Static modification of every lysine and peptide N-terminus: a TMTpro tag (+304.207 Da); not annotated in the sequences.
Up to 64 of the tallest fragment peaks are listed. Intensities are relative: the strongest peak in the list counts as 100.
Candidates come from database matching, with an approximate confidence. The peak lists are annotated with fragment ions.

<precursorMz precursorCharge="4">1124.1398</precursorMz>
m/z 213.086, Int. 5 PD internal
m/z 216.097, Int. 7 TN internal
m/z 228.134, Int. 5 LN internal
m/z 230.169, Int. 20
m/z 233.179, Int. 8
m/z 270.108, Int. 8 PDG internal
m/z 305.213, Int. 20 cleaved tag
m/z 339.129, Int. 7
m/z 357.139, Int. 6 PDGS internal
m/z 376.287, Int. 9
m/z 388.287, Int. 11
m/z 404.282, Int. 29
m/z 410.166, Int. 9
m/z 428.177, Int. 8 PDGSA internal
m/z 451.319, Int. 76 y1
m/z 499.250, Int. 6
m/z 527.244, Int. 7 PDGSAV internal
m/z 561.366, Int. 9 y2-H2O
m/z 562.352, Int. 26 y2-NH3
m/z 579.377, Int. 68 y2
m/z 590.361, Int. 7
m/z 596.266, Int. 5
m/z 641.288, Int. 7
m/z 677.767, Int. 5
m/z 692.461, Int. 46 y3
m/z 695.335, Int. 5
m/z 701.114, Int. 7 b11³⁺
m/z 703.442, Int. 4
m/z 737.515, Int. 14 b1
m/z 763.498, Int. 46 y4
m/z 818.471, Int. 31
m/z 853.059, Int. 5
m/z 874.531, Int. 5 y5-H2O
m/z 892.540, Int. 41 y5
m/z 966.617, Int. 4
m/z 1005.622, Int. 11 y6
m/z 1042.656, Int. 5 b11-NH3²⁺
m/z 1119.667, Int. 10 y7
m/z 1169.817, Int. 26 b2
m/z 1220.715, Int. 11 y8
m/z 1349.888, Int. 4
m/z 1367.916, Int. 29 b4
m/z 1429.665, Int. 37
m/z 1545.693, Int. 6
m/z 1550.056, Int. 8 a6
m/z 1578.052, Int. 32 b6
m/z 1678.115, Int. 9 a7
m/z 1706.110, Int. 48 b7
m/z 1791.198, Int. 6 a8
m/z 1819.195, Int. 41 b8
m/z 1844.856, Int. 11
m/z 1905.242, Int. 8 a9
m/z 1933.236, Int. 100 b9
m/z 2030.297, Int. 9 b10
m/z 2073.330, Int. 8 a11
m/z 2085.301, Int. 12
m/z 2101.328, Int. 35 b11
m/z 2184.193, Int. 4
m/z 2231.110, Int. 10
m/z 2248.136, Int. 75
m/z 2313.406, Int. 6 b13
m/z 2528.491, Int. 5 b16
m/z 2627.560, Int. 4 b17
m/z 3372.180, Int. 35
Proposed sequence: KKPTPIQLNPAPDGSAVNGTSSAETNLEALQK
Probability correct: 99%
Molecular formula: C172[13C]28H334N44[15N]8O62
Calculated monoisotopic mass: 4492.5283 Da
Backbone bonds with an ion: 20 of 31
Taxon: Mus musculus
Neutral mass: 4492.530 Da
Order taken from the database: P3-T4, P5-I6, P12-D13, G14-A16, N18-E24

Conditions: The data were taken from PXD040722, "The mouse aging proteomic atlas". The sample was sourced from Mus musculus. Digestion of the proteins employed trypsin. Instrument = Orbitrap Fusion Lumos.